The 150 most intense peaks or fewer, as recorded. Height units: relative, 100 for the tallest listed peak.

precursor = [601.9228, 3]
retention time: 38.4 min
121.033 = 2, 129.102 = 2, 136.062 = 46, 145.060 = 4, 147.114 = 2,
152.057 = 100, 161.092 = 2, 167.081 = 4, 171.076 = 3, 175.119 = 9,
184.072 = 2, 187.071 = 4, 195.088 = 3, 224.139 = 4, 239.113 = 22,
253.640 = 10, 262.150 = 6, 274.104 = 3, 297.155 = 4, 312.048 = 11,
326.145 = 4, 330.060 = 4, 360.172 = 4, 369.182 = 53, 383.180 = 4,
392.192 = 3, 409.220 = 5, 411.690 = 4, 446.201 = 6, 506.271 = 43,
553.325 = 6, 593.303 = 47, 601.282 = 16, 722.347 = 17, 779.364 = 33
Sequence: THSTSSS[Phospho]LGSGESPFSR
Probability correct: 0.40
Lower-ranked matches: THSTSSSLGS[Phospho]GESPFSR, 0.20; THSTSS[Phospho]SLGSGESPFSR, 0.15; THSTS[Phospho]SSLGSGESPFSR, 0.15
Source protein: Protein NDRG3 (NDRG3, Q9UGV2) | Protein positions: 329-345
Fragment assignments, assuming the first: 145.060 GS internal, 175.119 y1, 187.071 GE internal, 239.113 b2, 253.640 y4^2+, 262.150 y2, 274.104 SGE internal, 297.155 y5^2+, 326.145 b3, 392.192 y3-NH3, 409.220 y3, 506.271 y4, 593.303 y5, 722.347 y6, 779.364 y7

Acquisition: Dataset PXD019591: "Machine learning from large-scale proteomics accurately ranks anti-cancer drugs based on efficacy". The sample was obtained from Homo sapiens. Sample details: material: cancer cell line. Proteolysis was carried out with trypsin. The data come from Q Exactive Plus.